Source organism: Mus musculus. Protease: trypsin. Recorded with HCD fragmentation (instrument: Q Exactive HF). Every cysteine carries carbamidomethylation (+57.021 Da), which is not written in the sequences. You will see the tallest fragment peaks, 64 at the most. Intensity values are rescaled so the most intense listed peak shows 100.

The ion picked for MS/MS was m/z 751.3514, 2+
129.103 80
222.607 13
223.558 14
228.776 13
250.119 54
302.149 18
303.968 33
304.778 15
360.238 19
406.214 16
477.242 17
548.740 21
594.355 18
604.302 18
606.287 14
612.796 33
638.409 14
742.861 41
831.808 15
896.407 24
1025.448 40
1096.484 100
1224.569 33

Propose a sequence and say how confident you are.
NYKAEYEEDRGK
Certainty: secure, 99%

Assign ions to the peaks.
129.103 = y1-18, 250.119 = a2, 360.238 = y3, 477.242 = b4, 548.740 = y9^2, 604.302 = y5, 606.287 = b5, 612.796 = y10^2, 896.407 = y7, 1025.448 = y8, 1096.484 = y9, 1224.569 = y10

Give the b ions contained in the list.
b4 and b5.

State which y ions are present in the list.
y3, y5, y7, y8, y9 and y10.

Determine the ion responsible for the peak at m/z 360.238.
m/z 360.238 is identified as y3, representing the last 3 residues (RGK), charge 1+.

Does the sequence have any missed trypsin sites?
Missed sites: 2, after K3 and R10.